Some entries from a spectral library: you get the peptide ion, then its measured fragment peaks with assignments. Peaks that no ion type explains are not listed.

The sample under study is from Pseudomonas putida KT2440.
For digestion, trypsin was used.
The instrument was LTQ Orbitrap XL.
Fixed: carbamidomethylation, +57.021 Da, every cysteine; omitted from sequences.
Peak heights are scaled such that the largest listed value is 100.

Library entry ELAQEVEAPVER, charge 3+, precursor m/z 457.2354
[101.071, 3] = immonium Q
[102.055, 37] = a1
[175.118, 51] = y1
[197.127, 12] = PV internal
[200.103, 17] = AQ internal
[250.644, 66] = y4²⁺
[258.109, 7] = QE internal
[304.161, 11] = y2
[403.229, 18] = y3
[424.217, 11] = b4-H2O
[500.281, 100] = y4
[553.256, 11] = b5-H2O
[571.316, 29] = y5
[700.356, 35] = y6
Confidence: near certain, 99%

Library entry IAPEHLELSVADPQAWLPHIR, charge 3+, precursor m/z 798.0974
[175.118, 6] = y1
[226.118, 33] = PQ internal
[297.155, 12] = PQA internal
[522.314, 100] = y4
[559.315, 42] = y9²⁺
[635.397, 30] = y5
[790.400, 6] = b7
[821.475, 52] = y6
[892.516, 46] = y7
[903.494, 11] = b8
[972.520, 3] = b9-H2O
[990.519, 3] = b9
[1020.577, 3] = y8
[1071.592, 3] = b10-H2O
[1117.620, 35] = y9
[1160.636, 3] = b11
[1275.659, 37] = b12
Confidence: near certain, 99%